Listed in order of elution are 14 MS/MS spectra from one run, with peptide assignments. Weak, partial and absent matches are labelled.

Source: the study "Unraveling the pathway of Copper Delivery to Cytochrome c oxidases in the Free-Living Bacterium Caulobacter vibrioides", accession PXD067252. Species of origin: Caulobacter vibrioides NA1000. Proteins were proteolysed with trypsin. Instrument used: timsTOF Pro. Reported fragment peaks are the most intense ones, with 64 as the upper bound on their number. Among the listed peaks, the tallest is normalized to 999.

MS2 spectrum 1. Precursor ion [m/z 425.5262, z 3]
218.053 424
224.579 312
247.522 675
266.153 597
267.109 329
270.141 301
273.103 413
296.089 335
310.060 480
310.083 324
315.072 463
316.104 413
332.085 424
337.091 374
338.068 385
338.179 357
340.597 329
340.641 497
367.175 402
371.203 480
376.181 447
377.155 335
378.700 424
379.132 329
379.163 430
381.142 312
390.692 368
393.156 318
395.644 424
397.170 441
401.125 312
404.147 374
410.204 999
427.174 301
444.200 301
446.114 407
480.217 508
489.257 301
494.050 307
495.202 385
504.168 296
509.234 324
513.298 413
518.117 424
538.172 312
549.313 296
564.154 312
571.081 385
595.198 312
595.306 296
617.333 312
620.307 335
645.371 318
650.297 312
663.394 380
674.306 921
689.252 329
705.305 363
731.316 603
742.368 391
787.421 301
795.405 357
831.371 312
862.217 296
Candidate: VTDVEGETC(+57.02)HK
Conf.: good, 90%
Measured neutral mass: 1273.557 Da
Residues whose order the peaks leave open: V1-D3, V4-E5, E7-T8, C9-K11
Explained peaks: 427.174 is y3-NH3, 444.200 is y3, 480.217 is y8 2+, 674.306 is y5, 731.316 is y6, 831.371 is b8

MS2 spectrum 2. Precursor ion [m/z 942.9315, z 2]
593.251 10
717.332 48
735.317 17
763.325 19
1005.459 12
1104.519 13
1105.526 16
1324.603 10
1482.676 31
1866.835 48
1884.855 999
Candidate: TSVDSAGYVC(+57.02)KPGAAC(+57.02)NK
Conf.: good, 90%
Measured neutral mass: 1883.848 Da
Residues whose order the peaks leave open: T1-D4, S5-A6, G7-Y8, C10-K11, P12-K18
Explained peaks: 717.332 is y7, 763.325 is b8-H2O, 1005.459 is y9, 1104.519 is y10, 1105.526 is y10 M+1, 1324.603 is y12, 1482.676 is y14, 1884.855 is prec

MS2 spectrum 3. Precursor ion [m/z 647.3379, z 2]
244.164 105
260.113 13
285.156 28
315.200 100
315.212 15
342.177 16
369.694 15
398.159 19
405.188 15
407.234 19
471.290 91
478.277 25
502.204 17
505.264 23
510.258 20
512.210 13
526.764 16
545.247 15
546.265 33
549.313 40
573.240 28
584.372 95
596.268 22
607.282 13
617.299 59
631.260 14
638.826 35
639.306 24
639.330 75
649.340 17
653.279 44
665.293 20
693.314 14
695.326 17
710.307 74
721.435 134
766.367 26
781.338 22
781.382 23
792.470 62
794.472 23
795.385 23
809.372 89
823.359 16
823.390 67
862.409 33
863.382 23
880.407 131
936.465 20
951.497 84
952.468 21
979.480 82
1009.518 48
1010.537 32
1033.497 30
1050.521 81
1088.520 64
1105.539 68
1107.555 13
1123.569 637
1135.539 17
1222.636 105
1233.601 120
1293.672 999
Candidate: AVNGC(+57.02)AHLGVAPK
Conf.: firm, 99%
Measured neutral mass: 1292.661 Da
Residues whose order the peaks leave open: P12-K13
Explained peaks: 244.164 is y2, 285.156 is b3, 315.200 is y3, 342.177 is b4, 471.290 is y5, 502.204 is b5, 505.264 is y10 2+, 545.247 is a6, 573.240 is b6, 584.372 is y6, 638.826 is prec-NH3 2+, 710.307 is b7, 721.435 is y7, 792.470 is y8, 823.390 is b8, 862.409 is b9-H2O, 863.382 is b9-NH3, 880.407 is b9, 979.480 is b10, 1009.518 is y10, 1033.497 is b11-NH3, 1050.521 is b11, 1123.569 is y11, 1222.636 is y12, 1293.672 is prec

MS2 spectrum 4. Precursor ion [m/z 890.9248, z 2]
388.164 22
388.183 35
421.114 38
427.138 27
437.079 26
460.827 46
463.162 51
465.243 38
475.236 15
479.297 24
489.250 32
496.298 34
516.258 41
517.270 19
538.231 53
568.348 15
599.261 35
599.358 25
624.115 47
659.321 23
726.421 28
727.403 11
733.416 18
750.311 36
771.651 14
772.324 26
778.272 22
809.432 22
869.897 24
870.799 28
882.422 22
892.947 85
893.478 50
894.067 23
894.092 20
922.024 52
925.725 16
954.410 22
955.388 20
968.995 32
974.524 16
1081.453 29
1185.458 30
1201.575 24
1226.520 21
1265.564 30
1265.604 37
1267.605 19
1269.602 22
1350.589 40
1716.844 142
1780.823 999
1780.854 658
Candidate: MGAQKPLTFGPDEM(+15.99)SR
Conf.: good, 90%
Measured neutral mass: 1779.835 Da
Residues whose order the peaks leave open: M1-Q4, P6-T8, P11-D12, E13-R16
Explained peaks: 388.164 is b4, 516.258 is b5, 538.231 is y4, 750.311 is y6, 809.432 is b8-H2O, 882.422 is prec-NH3 2+, 954.410 is y8, 974.524 is b9, 1265.564 is y11

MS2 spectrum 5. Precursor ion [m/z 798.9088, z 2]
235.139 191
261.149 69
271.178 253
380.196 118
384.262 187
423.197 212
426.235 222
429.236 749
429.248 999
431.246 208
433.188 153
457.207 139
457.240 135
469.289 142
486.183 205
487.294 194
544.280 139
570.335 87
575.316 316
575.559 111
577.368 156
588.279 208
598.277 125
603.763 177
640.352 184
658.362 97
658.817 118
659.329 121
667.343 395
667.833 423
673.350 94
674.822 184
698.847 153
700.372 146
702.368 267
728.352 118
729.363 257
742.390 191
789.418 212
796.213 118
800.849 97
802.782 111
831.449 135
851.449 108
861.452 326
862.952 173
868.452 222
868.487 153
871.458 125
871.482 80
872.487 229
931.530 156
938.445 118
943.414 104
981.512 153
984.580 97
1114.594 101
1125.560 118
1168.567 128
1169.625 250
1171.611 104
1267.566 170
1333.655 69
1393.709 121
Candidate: GGALEGMIPARDPNAK
Conf.: good, 90%
Measured neutral mass: 1595.803 Da
Residues whose order the peaks leave open: G1-E5, G6-I8, P9-A10, P13-K16
Explained peaks: 429.248 is y4, 544.280 is y5, 598.277 is b7-H2O, 700.372 is y6, 729.363 is b8, 851.449 is y8-NH3, 868.452 is y8, 1168.567 is b12, 1169.625 is y11, 1393.709 is y13-H2O

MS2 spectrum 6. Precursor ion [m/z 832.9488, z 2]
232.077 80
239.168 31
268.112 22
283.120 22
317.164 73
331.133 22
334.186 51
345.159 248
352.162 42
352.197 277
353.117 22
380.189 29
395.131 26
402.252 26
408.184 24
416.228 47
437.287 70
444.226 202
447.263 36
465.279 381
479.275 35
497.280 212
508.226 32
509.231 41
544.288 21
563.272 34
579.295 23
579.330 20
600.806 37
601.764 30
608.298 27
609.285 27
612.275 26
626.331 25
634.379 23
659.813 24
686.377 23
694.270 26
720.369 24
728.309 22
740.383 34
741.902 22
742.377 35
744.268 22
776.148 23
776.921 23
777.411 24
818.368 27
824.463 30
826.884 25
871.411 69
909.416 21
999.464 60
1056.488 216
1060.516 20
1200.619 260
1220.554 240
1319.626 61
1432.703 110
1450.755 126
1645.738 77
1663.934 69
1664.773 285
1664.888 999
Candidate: LTHIPTGIAVAC(+57.02)QAGR
Conf.: tentative, 60%
Measured neutral mass: 1663.883 Da
Explained peaks: 334.186 is b3-H2O, 352.197 is b3, 437.287 is a4, 447.263 is b4-H2O, 465.279 is b4, 600.806 is y12 2+, 1200.619 is y12, 1450.755 is y14, 1664.888 is prec

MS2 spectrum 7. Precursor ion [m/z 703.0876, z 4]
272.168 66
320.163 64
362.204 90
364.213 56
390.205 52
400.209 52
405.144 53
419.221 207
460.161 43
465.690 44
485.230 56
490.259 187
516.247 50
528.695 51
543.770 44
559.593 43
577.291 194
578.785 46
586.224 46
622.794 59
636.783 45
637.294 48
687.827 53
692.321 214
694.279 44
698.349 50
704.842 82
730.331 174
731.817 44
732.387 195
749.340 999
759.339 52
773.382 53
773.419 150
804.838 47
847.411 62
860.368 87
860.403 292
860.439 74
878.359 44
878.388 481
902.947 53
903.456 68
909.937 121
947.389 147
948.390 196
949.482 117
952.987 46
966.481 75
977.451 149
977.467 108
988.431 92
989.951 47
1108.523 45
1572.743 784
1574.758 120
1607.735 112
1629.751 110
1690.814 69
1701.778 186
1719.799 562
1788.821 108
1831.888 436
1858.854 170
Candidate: LADC(+57.02)SERDPAKSEIFIVEGDSAGGSAK
Conf.: good, 90%
Measured neutral mass: 2808.321 Da
Residues whose order the peaks leave open: L1-D8, P9-E13, G24-K27
Explained peaks: 362.204 is y4, 390.205 is EIF internal, 419.221 is y5, 465.690 is b8-NH3 2+, 490.259 is y6, 577.291 is y7, 692.321 is y8, 730.331 is b13 2+, 749.340 is y9, 860.368 is y10-H2O, 860.403 is b15 2+, 878.388 is y10, 947.389 is b8, 966.481 is b17 2+, 977.451 is y11, 1108.523 is b20-NH3 2+, 1572.743 is b14, 1701.778 is b15-H2O, 1719.799 is b15

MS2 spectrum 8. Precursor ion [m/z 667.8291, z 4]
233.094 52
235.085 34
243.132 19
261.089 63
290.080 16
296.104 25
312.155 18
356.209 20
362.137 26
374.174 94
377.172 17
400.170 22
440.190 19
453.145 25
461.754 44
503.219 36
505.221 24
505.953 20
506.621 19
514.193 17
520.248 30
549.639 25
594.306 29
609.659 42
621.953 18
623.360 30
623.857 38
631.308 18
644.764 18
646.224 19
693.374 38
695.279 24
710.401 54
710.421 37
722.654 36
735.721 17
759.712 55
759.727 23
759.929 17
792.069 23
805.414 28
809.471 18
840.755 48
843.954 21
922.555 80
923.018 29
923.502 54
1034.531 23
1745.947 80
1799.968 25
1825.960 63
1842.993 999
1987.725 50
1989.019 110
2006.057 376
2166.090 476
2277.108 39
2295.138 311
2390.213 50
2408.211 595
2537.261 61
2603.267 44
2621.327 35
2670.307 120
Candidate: MELEC(+57.02)YPTENRPPEIVPGRPQR
Conf.: firm, 99%
Measured neutral mass: 2667.287 Da
Residues whose order the peaks leave open: T8-E9, N10-R11, P12-E14, P17-R22
Explained peaks: 233.094 is a2, 243.132 is EL internal, 261.089 is b2, 290.080 is EC(+57.02) internal, 374.174 is b3, 453.145 is EC(+57.02)Y internal, 503.219 is b4, 505.953 is y13 3+, 623.360 is y11 2+, 623.857 is y11 2+ M+1, 693.374 is y6-NH3, 710.401 is y6, 809.471 is y7, 922.555 is y8, 1745.947 is y15, 1825.960 is y16-NH3, 1842.993 is y16, 1989.019 is y17-NH3, 2006.057 is y17, 2166.090 is y18, 2277.108 is y19-H2O, 2295.138 is y19, 2390.213 is y20-H2O, 2408.211 is y20, 2537.261 is y21

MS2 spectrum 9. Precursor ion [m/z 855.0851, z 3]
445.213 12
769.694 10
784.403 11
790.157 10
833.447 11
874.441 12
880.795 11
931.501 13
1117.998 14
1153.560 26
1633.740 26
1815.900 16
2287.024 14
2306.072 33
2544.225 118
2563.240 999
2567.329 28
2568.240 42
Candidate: EKGGDFIHGFTYSGHPTC(+57.02)AAVALK
Conf.: tentative, 60%
Measured neutral mass: 2562.233 Da
Explained peaks: 833.447 is y8, 1153.560 is y22 2+, 1633.740 is b15, 2287.024 is b22-NH3, 2306.072 is y22, 2563.240 is prec

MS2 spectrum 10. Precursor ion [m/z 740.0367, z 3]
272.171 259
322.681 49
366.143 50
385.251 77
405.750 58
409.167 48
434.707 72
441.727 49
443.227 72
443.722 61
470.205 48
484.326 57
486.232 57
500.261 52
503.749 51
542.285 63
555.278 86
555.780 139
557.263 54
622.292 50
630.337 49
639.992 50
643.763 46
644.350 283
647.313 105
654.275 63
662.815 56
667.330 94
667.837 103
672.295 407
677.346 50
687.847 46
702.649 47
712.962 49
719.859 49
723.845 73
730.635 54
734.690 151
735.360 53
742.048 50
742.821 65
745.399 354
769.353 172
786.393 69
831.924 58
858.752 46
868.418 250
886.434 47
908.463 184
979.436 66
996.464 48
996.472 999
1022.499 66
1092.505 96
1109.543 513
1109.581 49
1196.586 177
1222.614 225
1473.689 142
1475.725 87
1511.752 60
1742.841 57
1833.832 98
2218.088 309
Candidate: AKQDGGDPVQLSNYTC(+57.02)VIPR
Conf.: firm, 99%
Measured neutral mass: 2217.088 Da
Residues whose order the peaks leave open: A1-D4, P19-R20
Explained peaks: 272.171 is y2, 322.681 is y5 2+, 385.251 is y3, 434.707 is b9 2+, 443.227 is b4, 484.326 is y4, 555.278 is b11 2+, 557.263 is b6, 644.350 is y5, 647.313 is b13-NH3 2+, 654.275 is b7-H2O, 667.330 is y11-NH3 2+, 667.837 is y11-NH3 2+ M+1, 672.295 is b7, 745.399 is y6, 769.353 is b8, 868.418 is b9, 908.463 is y7, 979.436 is b10-NH3, 996.472 is b10, 1022.499 is y8, 1092.505 is y9-NH3, 1109.543 is b11, 1196.586 is b12, 1222.614 is y10, 1473.689 is b14, 1833.832 is b17, 2218.088 is prec

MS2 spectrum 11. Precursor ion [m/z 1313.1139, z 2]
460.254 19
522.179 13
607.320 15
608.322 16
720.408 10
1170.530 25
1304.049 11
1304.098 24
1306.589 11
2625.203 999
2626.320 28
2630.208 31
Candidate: YLYNEDSATIEFDETNLFQANK
Conf.: speculative, 30%
Also possible: YLYNEDSATLEFDETNLFQANK - speculative, 30%
These differ only by I and L, which have the same mass.
Measured neutral mass: 2624.213 Da
Explained peaks for the leading candidate: 460.254 is y4, 607.320 is y5, 720.408 is y6, 1170.530 is b10, 1304.098 is prec-H2O 2+, 2625.203 is prec

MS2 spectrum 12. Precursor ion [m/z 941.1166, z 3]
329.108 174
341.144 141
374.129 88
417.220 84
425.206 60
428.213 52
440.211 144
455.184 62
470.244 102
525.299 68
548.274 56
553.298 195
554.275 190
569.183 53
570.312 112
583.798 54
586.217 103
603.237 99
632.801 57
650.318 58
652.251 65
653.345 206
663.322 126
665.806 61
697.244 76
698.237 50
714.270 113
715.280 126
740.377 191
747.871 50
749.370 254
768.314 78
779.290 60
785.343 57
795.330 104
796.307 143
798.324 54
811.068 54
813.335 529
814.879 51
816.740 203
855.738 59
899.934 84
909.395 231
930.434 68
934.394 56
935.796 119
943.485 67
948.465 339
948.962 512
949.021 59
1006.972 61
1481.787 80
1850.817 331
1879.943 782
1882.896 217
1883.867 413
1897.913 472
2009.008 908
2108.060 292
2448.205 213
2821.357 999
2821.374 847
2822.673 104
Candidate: SGDNPDQVIPGLMAVGEAAC(+57.02)VSVHGANR
Conf.: good, 90%
Measured neutral mass: 2820.328 Da
Residues whose order the peaks leave open: S1-N4, P5-D6, G11-L12, A14-V21, G25-R28
Explained peaks: 341.144 is PDQ internal, 374.129 is b4, 417.220 is y4, 440.211 is PDQV internal, 455.184 is NPDQ internal, 470.244 is PGLMA internal, 553.298 is PDQVI internal, 554.275 is y5, 569.183 is b6-NH3, 586.217 is b6, 653.345 is y6, 697.244 is b7-NH3, 714.270 is b7, 740.377 is y7, 749.370 is y15 2+, 785.343 is a8, 795.330 is b8-H2O, 796.307 is b8-NH3, 813.335 is b8, 814.879 is y16 2+, 899.934 is y18 2+, 909.395 is b9-NH3, 948.465 is y19 2+, 948.962 is y19 2+ M+1, 2009.008 is y20, 2108.060 is y21, 2448.205 is y24

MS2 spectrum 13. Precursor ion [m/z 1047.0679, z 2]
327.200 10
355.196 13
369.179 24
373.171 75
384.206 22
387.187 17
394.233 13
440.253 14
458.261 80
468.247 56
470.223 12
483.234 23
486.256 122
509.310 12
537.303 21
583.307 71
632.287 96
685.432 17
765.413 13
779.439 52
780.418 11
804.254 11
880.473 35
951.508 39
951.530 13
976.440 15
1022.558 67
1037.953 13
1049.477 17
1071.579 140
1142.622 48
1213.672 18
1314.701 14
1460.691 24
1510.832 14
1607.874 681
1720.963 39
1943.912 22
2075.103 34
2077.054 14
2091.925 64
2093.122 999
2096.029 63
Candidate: TGVDLPPVTAAPSSDLNGLLR
Conf.: good, 90%
Measured neutral mass: 2092.121 Da
Residues whose order the peaks leave open: T1-D4, P7-V8, P12-D15, L16-R21
Explained peaks: 373.171 is b4, 440.253 is PVTAA internal, 458.261 is a5, 468.247 is b5-H2O, 486.256 is b5, 537.303 is PPVTAA internal, 583.307 is b6, 685.432 is y6, 779.439 is b8, 880.473 is b9, 951.508 is b10, 1022.558 is b11, 1071.579 is y10, 1142.622 is y11, 1213.672 is y12, 1314.701 is y13, 1510.832 is y15, 1607.874 is y16, 1720.963 is y17, 2093.122 is prec

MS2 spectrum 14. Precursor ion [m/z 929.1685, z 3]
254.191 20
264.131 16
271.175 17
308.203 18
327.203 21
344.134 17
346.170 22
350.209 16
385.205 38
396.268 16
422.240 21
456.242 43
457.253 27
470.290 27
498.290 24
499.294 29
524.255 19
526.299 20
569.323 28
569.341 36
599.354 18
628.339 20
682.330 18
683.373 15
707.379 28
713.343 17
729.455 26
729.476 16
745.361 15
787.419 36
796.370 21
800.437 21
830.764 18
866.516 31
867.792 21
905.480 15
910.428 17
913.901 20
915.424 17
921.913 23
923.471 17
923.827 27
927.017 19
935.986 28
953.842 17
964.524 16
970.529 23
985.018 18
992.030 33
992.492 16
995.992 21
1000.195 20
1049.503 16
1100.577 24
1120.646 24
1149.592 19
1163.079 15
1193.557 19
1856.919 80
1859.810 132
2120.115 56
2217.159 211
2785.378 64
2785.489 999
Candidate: ALIEAAPHLYAQFATHNAHTLAAVVR
Conf.: good, 90%
Measured neutral mass: 2784.484 Da
Residues whose order the peaks leave open: I3-A5, L9-H16, N17-A18, T20-R26
Explained peaks: 498.290 is b5, 526.299 is y10 2+, 569.323 is b6, 729.455 is y7, 866.516 is y8, 867.792 is y24 3+, 905.480 is y25 3+, 923.471 is prec-NH3 3+, 992.030 is y18 2+, 1100.577 is y20-NH3 2+, 1163.079 is b22-NH3 2+, 2120.115 is y19, 2217.159 is y20, 2785.489 is prec